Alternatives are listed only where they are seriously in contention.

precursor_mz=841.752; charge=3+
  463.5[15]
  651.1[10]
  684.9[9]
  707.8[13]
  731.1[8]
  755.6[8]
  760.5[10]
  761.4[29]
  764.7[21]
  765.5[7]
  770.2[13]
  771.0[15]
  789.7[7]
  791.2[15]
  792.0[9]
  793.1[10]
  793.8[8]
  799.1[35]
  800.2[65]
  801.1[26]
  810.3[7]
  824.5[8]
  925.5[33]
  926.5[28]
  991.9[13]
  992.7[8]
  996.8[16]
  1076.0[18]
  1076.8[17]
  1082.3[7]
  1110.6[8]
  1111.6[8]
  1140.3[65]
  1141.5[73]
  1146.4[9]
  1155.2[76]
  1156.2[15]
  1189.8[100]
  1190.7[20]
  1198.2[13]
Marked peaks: 925.5 is y9, 463.5 is y9++, 1110.6 is y11 +NA, 770.2 is y23+++, 651.1 is b13++, 707.8 is b14++ +I, 991.9 is b20++, 1076.0 is b22++ +PA, 793.1 is b24+++ +KV, 810.3 is y8-H2O, 1082.3 is b11-H2O, 800.2 is b8 or b16++
Possible peptides:
1) SQPISEASRGSEAINAPGDNPAKVQ (fairly high)
PTMs: none
Share of listed intensity explained: 24%
Bond coverage: 7 of 24
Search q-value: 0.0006
Peptide ends: one end was not made by the enzyme
Order not shown by the fragments: S1-Q2, P3-A13, N15-A16, P17-N20, P21-A22, K23-V24

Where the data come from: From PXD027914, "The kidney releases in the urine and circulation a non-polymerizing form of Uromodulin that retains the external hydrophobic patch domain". Biological source: Homo sapiens. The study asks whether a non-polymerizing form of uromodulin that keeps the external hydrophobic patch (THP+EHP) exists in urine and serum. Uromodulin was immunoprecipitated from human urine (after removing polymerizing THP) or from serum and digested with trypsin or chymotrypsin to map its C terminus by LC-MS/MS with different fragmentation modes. Sample conditions: method: Orbitrap Fusion Lumos, chymotrypsin digest, CID. Enzyme used for proteolysis: chymotrypsin. Fragmentation: CID. Expect fragment mass errors of up to 0.5 m/z.